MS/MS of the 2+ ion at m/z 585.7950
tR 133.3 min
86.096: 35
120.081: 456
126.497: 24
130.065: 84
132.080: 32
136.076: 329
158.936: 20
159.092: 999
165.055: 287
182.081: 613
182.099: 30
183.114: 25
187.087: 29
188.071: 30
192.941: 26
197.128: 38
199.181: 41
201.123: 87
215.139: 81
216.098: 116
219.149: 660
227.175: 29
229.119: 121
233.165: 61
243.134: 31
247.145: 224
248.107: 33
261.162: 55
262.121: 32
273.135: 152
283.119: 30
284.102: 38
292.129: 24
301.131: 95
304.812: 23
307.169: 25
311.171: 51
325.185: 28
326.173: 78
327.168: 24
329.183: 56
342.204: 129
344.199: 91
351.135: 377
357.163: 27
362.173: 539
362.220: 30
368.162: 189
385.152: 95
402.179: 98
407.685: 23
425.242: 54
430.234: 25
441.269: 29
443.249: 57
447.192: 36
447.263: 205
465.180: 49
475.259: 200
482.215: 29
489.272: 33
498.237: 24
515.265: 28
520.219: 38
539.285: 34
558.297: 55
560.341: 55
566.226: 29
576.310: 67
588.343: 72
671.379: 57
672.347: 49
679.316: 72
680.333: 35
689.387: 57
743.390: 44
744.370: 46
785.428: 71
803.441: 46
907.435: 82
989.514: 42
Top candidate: FVDILTNWY 99%
PTMs: none
Mass error: -0.2 ppm
Bonds covered: 7 of 8
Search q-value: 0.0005
Protein's organism: Homo sapiens
Neutral mass: 1169.575 Da
Specificity: one end was not made by the enzyme
Order not fixed by the main ion series: F1-V2
Peak assignments: y1 at 182.081, y2 at 368.162, b2 at 247.145, b3 at 362.173, b4 at 475.259, b5 at 588.343, b6 at 689.387, b7 at 803.441, b8 at 989.514, y3-NH3 at 465.180, y4-NH3 at 566.226, y5-NH3 at 679.316, y7-NH3 at 907.435, b6-H2O at 671.379, b7-H2O at 785.428, a2 at 219.149, a4 at 447.263, internal-LT-H2O at 197.128, internal-IL-CO at 199.181, internal-DI-CO at 201.123, internal-LT at 215.139, internal-TN at 216.098, internal-IL at 227.175, internal-DI at 229.119, internal-NW-CO at 273.135, internal-NW at 301.131, internal-LTN-H2O at 311.171, internal-LTN at 329.183, internal-DIL at 342.204, internal-TNW at 402.179, internal-DILT at 443.249, internal-LTNW at 515.265, imm(L/I) at 86.096, imm(F) at 120.081, imm(Y) at 136.076, imm(W) at 159.092

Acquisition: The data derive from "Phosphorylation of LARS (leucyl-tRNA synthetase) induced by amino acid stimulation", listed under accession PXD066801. The sample material stems from Homo sapiens. The study asks which post-translational modifications leucyl-tRNA synthetase (LARS) acquires when cells are stimulated with amino acids, linked to its lysosomal, mTORC1-activating role. FLAG-tagged LARS expressed in HEK293T cells was affinity-purified after 24 h amino acid starvation or after 1 h amino acid restimulation, and the LARS gel band was analysed for phosphorylation. Conditions of this sample: strain: HEK293T; material: cells; genotype: overexpression of FLAG-tagged LARS; extract: anti-FLAG affinity purification, in-gel digest of LARS band. Digestion: trypsin. The instrument used was Orbitrap Eclipse.